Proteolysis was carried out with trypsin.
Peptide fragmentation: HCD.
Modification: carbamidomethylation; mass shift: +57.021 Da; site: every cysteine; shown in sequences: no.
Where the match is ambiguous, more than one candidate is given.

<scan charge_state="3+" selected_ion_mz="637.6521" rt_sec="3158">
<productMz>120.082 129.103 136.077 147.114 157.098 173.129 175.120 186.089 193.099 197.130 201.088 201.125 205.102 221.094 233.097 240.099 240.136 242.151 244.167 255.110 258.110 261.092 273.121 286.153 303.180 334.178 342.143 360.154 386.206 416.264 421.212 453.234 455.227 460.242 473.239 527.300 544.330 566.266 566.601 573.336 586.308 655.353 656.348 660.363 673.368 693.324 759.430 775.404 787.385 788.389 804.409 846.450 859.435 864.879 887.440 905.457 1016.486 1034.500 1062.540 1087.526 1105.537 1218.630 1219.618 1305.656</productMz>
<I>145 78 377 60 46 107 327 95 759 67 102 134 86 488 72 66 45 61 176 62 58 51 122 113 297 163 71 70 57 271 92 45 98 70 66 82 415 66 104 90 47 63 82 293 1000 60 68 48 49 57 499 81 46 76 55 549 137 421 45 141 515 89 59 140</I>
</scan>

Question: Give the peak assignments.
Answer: 175.120 y1 +R, 303.180 y2 +Q, 416.264 y3 +I, 544.330 y4 +Q, 673.368 y5 +E, 804.409 y6 +M, 905.457 y7 +T, 453.234 y7^2, 1034.500 y8 +E, 1105.537 y9 +A, 1218.630 y10 +L, 1305.656 y11 +S, 221.094 b2 +GY, 334.178 b3 +L, 421.212 b4 +S, 693.324 b7 +GQS, 286.153 y2-NH3, 527.300 y4-NH3, 655.353 y5-H2O, 787.385 y6-NH3, 887.440 y7-H2O, 1016.486 y8-H2O, 1087.526 y9-H2O, 859.435 b9-H2O, 193.099 a2, 173.129 internal LS-CO, 186.089 internal GQ, 201.088 internal AE, 201.125 internal LS, 205.102 internal TM-CO, 233.097 internal TM, 240.099 internal EQ-H2O, 242.151 internal QI, 255.110 internal SGQ-H2O, 258.110 internal EQ, 261.092 internal ME, 273.121 internal SGQ, 360.154 internal SGQS, 386.206 internal LSGQ, 136.077 immonium Y

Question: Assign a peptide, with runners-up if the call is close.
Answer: GYLSGQSLAETMEQIQR, secure

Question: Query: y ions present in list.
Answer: y1, y2, y3, y4, y5, y6, y7, y8, y9, y10 and y11.